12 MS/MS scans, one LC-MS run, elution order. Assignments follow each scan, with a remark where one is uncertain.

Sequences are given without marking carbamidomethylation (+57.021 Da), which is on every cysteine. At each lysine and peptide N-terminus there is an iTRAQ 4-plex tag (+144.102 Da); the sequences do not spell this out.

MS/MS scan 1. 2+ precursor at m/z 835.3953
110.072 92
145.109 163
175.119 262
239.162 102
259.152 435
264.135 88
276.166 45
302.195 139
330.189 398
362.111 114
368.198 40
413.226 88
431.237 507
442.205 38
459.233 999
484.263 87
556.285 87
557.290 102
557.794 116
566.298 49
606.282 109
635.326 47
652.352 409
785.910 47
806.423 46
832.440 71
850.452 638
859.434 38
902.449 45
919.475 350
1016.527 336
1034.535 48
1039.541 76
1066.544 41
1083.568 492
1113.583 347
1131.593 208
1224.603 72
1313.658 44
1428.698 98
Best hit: NAEPPS(ph)PTPAAHTR [very likely, 95%]
Chemical formula: C65[13C]3H109N21[15N]O25P; Calculated mass: 1668.7743 Da; Error: +1.1 ppm; Protein: Adenylate cyclase type 6 (Adcy6, Q01341); Residues: 48-61; Measured neutral mass: 1668.776 Da; Order taken from the database: P5-S6, P7-T8, P9-A10
Fragment ions: 175.119: y1; 276.166: y2; 413.226: y3; 484.263: y4; 652.352: y6; 850.452: y8; 606.282: y11^2+; 259.152: b1; 330.189: b2; 459.233: b3; 556.285: b4; 368.198: y7-18^2+; 832.440: y8-18; 919.475: y9-98; 1016.527: y10-98; 1113.583: y11-98; 557.290: y11-98^2+; 1313.658: y13-98; 442.205: b3-17; 635.326: b5-18; 302.195: a2; 431.237: a3; 362.111: internal-PPS(ph); 110.072: imm H; 145.109: tag ion; 557.794: y11-98^2+ iso1

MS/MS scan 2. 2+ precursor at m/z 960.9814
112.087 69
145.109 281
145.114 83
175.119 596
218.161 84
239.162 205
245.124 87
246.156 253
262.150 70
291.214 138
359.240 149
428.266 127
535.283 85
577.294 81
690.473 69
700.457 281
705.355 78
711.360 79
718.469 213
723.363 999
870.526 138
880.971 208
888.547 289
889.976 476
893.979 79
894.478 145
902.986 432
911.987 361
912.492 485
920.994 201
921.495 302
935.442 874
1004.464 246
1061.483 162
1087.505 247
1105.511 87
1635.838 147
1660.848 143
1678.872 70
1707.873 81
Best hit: TISKTS(ph)PDSTSSVSR [near certain, 98%]
Chemical formula: C70[13C]6H134N21[15N]2O32P; Calculated mass: 1919.9445 Da; Error: +2.0 ppm; Protein: Shugoshin 2A (Sgo2a, Q7TSY8); Residues: 180-194; Measured neutral mass: 1919.948 Da; Order taken from the database: S3-K4, T5-S6, P7-D8, S9-T10, S11-V13
Fragment ions: 175.119: y1; 262.150: y2; 535.283: y5; 723.363: y7; 935.442: y9; 246.156: b1; 359.240: b2; 718.469: b4; 245.124: y2-17; 705.355: y7-18; 1004.464: y10-98; 1105.511: y11-98; 428.266: b3-18; 700.457: b4-18; 218.161: a1; 690.473: a4; 911.987: precursor-98^2+; 112.087: imm R-17; 145.109: tag ion; 912.492: precursor-98^2+ iso1

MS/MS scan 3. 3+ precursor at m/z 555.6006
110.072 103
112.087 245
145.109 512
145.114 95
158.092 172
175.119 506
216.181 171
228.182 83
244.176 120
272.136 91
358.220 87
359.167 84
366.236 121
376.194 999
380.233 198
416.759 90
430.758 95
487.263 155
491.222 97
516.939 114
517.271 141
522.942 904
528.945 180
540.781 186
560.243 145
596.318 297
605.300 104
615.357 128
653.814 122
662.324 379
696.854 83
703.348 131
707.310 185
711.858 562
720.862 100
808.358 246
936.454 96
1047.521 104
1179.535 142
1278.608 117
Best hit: VNEKTFS(ph)DSNR [near certain, 99%]
Chemical formula: C61[13C]6H110N19[15N]2O26P; Calculated mass: 1663.7810 Da; Error: -0.6 ppm; Protein: Tyrosine-protein phosphatase non-receptor type 13 (Ptpn13, Q64512); Residues: 1280-1290; Measured neutral mass: 1663.780 Da; Order taken from the database: F6-S7, S9-N10
Fragment ions: 175.119: y1; 376.194: y3; 491.222: y4; 244.176: b1; 358.220: b2; 487.263: b3; 380.233: b4^2+; 430.758: b5^2+; 158.092: y1-17; 272.136: y2-17; 359.167: y3-17; 560.243: y5-98; 707.310: y6-98; 808.358: y7-98; 540.781: y8-98^2+; 605.300: y9-98^2+; 662.324: y10-98^2+; 596.318: b8-98^2+; 696.854: b10-98^2+; 216.181: a1; 522.942: precursor-98^3+; 112.087: imm R-17; 145.109: tag ion

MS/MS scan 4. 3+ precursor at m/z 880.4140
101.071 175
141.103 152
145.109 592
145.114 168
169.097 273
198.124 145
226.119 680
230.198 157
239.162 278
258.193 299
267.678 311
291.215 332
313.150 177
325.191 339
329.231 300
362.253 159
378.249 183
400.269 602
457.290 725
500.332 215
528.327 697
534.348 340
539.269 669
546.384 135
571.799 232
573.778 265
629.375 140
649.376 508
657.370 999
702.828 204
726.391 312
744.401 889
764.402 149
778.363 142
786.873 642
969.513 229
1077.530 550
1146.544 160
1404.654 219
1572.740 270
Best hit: LAAGAESPQPASGNS(ph)PSEDDRSK [near certain, 98%]
Chemical formula: C99[13C]6H172N31[15N]2O44P; Calculated mass: 2638.2116 Da; Error: +3.3 ppm; Protein: Protein kinase C epsilon type (Prkce, P16054); Residues: 323-345; Measured neutral mass: 2638.220 Da; Order taken from the database: P8-Q9, P10-S15, P16-E18
Fragment ions: 291.215: y1; 378.249: y2; 534.348: y3; 267.678: y3^2+; 649.376: y4; 325.191: y4^2+; 764.402: y5; 1077.530: y8; 539.269: y8^2+; 258.193: b1; 329.231: b2; 400.269: b3; 457.290: b4; 528.327: b5; 657.370: b6; 744.401: b7; 969.513: b9; 1146.544: y9-98; 573.778: y9-98^2+; 1404.654: y12-98; 702.828: y12-98^2+; 1572.740: y14-98; 786.873: y14-98^2+; 726.391: b7-18; 230.198: a1; 500.332: a5; 629.375: a6; 141.103: internal-PA-28; 169.097: internal-PA; 198.124: internal-PQ-28; 226.119: internal-PQ; 313.150: internal-SPQ; 101.071: imm Q; 145.109: tag ion

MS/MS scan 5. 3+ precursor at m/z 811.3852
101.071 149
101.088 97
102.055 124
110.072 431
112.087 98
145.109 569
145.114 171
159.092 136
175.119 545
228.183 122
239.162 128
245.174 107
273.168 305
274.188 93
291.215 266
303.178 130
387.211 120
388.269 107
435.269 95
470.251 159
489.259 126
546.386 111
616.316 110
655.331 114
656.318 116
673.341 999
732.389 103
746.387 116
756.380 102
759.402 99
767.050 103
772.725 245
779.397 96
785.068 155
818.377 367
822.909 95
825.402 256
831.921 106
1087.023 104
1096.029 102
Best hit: QNTQSDISGSGKST(ph)PSWQR [very likely, 90%] / QNTQSDISGSGKS(ph)TPSWQR [long shot, 10%]
Chemical formula: C92[13C]6H159N30[15N]2O38P; Calculated mass: 2431.1373 Da; Error: -1.4 ppm; Protein: Signal-induced proliferation-associated 1-like protein 1 (Sipa1l1, Q8C0T5); Residues: 1188-1206; Measured neutral mass: 2431.134 Da; Order taken from the database: T3-Q4, S5-D6, I7-K12, S13-T14, P15-S16
Fragment ions for the first candidate: 175.119: y1; 303.178: y2; 489.259: y3; 673.341: y5; 273.168: b1; 387.211: b2; 616.316: b4; 818.377: b6; 746.387: b12^2+; 655.331: y5-18; 656.318: y5-17; 756.380: y6-98; 470.251: b3-18; 245.174: a1; 101.071: imm Q; 112.087: imm R-17; 159.092: imm W; 145.109: tag ion

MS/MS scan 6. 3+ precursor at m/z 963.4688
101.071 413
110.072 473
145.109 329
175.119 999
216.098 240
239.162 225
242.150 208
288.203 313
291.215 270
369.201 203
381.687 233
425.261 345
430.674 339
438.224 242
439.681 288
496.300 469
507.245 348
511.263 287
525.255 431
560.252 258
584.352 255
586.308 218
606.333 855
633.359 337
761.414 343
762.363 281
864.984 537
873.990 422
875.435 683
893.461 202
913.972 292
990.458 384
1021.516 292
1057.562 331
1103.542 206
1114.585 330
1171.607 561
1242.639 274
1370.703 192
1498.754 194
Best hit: SHSS(ph)PASLQLGTGAGAAGGPAQQHAHLR [toss-up, 55%] / SHS(ph)SPASLQLGTGAGAAGGPAQQHAHLR [long shot, 35%] / SHSSPAS(ph)LQLGTGAGAAGGPAQQHAHLR [long shot, 5%]
Protein: WW domain-containing transcription regulator protein 1 (Wwtr1, Q9EPK5); Residues: 87-114; Measured neutral mass: 2887.385 Da
Fragment ions for the first candidate: 175.119: y1; 288.203: y2; 425.261: y3; 496.300: y4; 633.359: y5; 761.414: y6; 1057.562: y9; 1114.585: y10; 1171.607: y11; 586.308: y11^2+; 1242.639: y12; 1370.703: y14; 1498.754: y16; 369.201: b2; 439.681: b7^2+; 560.252: b9^2+; 438.224: b3-18; 525.255: b4-98; 430.674: b7-18^2+; 893.461: b8-98; 1021.516: b9-98; 511.263: b9-98^2+; 216.098: internal-GTG; 242.150: internal-LQ; 101.071: imm Q; 110.072: imm H; 145.109: tag ion

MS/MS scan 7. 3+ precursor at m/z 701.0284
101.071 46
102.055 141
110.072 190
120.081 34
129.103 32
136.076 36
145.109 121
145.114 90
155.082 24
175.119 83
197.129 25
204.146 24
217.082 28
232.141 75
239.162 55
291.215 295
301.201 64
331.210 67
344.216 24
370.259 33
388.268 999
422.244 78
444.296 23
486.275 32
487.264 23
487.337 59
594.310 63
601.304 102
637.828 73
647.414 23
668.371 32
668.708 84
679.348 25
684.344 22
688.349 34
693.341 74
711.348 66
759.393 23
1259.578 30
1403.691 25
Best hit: SVISRSS(ph)QSESEIVPK [toss-up, 55%] / SVISRS(ph)SQSESEIVPK [toss-up, 40%]
Protein: HBS1-like protein (Hbs1l, Q69ZS7); Residues: 142-157; Measured neutral mass: 2100.063 Da
Fragment ions for the first candidate: 291.215: y1; 388.268: y2; 487.337: y3; 232.141: b1; 331.210: b2; 444.296: b3; 344.216: b5^2+; 370.259: y2-18; 422.244: b7-98^2+; 486.275: b8-98^2+; 594.310: b10-98^2+; 637.828: b11-98^2+; 1403.691: b12-98; 204.146: a1; 668.371: precursor-98^3+; 197.129: internal-VP; 217.082: internal-SE; 101.071: imm Q; 102.055: imm E; 145.109: tag ion

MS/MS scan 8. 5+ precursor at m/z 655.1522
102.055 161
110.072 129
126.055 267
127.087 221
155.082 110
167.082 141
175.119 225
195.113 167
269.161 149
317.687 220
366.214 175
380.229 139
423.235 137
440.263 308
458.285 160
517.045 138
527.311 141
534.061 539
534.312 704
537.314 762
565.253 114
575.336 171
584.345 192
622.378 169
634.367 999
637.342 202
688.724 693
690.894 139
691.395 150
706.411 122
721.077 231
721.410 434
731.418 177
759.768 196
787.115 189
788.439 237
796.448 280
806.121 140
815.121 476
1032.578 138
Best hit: KSASPRPAPAETLRPFS(ph)PPQGPPPPPAR [likely, 75%] / KSASPRPAPAET(ph)LRPFSPPQGPPPPPAR [long shot, 10%]
Measured neutral mass: 3270.725 Da
Fragment ions for the first candidate: 175.119: y1; 440.263: y4; 537.314: y5; 269.161: y5^2+; 634.367: y6; 317.687: y6^2+; 731.418: y7; 366.214: y7^2+; 788.439: y8; 380.229: b5^2+; 458.285: b6^2+; 690.894: b11^2+; 584.345: b14^3+; 423.235: y4-17; 1032.578: b17-98^2+; 102.055: imm E; 691.395: b11^2+ iso1

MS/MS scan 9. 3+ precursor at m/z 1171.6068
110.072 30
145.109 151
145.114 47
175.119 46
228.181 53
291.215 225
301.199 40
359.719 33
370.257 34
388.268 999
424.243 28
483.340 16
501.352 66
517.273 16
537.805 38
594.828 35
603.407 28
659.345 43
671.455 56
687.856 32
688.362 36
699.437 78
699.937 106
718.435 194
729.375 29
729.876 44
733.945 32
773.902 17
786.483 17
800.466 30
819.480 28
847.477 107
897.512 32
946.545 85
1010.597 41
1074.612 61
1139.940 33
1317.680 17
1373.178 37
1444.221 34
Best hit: VSKDEVQNEGTAAESDS(ph)PLKEDGLLPK [very likely, 95%]
Chemical formula: C136[13C]12H247N36[15N]4O55P; Calculated mass: 3511.7782 Da; Error: +5.8 ppm; Protein: Cell cycle and apoptosis regulator protein 2 (Ccar2, Q8VDP4); Residues: 596-622; Measured neutral mass: 3511.799 Da; Order taken from the database: V1-K3, T11-A12, A13-S17, P18-E21, G23-L24
Fragment ions: 291.215: y1; 388.268: y2; 501.352: y3; 671.455: y5; 786.483: y6; 699.437: y10^2+; 603.407: b3; 718.435: b4; 359.719: b4^2+; 847.477: b5; 424.243: b5^2+; 946.545: b6; 1074.612: b7; 537.805: b7^2+; 594.828: b8^2+; 1317.680: b9; 659.345: b9^2+; 687.856: b10^2+; 773.902: b12^2+; 370.257: y2-18; 483.340: y3-18; 897.512: y7-18; 733.945: y11-98^2+; 729.375: b11-18^2+; 729.876: b11-17^2+; 819.480: a5; 517.273: internal-KDE; 145.109: tag ion; 688.362: b10^2+ iso1; 699.937: y10^2+ iso1

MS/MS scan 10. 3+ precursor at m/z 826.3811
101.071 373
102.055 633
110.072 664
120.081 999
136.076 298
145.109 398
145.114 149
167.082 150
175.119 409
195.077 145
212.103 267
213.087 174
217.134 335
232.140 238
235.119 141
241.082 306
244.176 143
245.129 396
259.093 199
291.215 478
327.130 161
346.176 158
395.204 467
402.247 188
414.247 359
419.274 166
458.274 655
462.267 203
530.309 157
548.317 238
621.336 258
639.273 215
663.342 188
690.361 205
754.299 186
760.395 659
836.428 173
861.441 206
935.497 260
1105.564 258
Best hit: SS(ph)ISGTEEEEVPFTPDEQK [likely, 80%] / SSIS(ph)GTEEEEVPFTPDEQK [long shot, 10%]
Measured neutral mass: 2476.121 Da
Fragment ions for the first candidate: 291.215: y1; 419.274: y2; 548.317: y3; 663.342: y4; 760.395: y5; 861.441: y6; 1105.564: y8; 232.140: b1; 402.247: y2-17; 530.309: y3-18; 414.247: b3-98; 346.176: internal-PFT; 101.071: imm Q; 102.055: imm E; 120.081: imm F; 145.109: tag ion

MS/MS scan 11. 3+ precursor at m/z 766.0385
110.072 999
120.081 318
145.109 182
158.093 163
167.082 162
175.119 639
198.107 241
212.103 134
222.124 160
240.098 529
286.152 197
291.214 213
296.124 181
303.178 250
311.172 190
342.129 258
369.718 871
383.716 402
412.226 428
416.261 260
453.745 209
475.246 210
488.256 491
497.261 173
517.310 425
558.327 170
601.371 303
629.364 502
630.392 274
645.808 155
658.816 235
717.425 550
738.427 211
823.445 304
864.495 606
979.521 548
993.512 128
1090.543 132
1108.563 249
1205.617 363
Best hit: RWAAHGTS(ph)PEDFSLTLGAR [toss-up, 55%] / RWAAHGT(ph)SPEDFSLTLGAR [toss-up, 45%]
Protein: Pleckstrin homology-like domain family B member 1 (Phldb1, Q6PDH0); Residues: 496-514; Measured neutral mass: 2295.094 Da
Fragment ions for the first candidate: 175.119: y1; 303.178: y3; 416.261: y4; 517.310: y5; 630.392: y6; 717.425: y7; 864.495: y8; 979.521: y9; 1108.563: y10; 1205.617: y11; 558.327: b3; 629.364: b4; 383.716: b5^2+; 823.445: b6; 412.226: b6^2+; 158.093: y1-17; 286.152: y3-17; 1090.543: y10-18; 453.745: b7-18^2+; 993.512: b8-98; 497.261: b8-98^2+; 601.371: a4; 342.129: internal-PED; 110.072: imm H; 120.081: imm F; 145.109: tag ion

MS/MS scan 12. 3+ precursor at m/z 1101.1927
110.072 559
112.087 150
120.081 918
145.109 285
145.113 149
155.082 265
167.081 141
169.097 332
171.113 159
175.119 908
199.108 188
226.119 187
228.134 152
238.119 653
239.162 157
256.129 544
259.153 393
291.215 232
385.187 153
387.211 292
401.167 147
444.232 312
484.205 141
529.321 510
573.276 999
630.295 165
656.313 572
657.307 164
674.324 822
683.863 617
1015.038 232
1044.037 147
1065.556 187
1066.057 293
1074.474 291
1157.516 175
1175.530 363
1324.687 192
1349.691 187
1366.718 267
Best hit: NQGETPTSDTPGTFFLPASLSANNT(ph)PTRR [toss-up, 60%] / NQGETPTSDTPGTFFLPASLS(ph)ANNTPTRR [long shot, 15%] / NQGETPTSDTPGTFFLPAS(ph)LSANNTPTRR [long shot, 15%]
Protein: Cell division cycle protein 23 homolog (Cdc23, Q8BGZ4); Residues: 558-586; Measured neutral mass: 3300.556 Da
Fragment ions for the first candidate: 175.119: y1; 529.321: y4; 259.153: b1; 387.211: b2; 444.232: b3; 573.276: b4; 674.324: b5; 1074.474: b9; 1175.530: b10; 1366.718: y13-98; 683.863: y13-98^2+; 1015.038: y19-98^2+; 1065.556: y20-98^2+; 656.313: b5-18; 1157.516: b10-18; 155.082: internal-PG; 169.097: internal-PA; 171.113: internal-TP-28; 199.108: internal-TP; 238.119: internal-TPG-18; 256.129: internal-TPG; 401.167: internal-PTSD; 112.087: imm R-17; 120.081: imm F; 145.109: tag ion; 1066.057: y20-98^2+ iso1

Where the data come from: The sample material stems from Mus musculus. Sample conditions: material: primary astrocytes; extract: singly phosphorylated peptides; fraction: 2. Proteolysis: trypsin. Instrument | Q Exactive.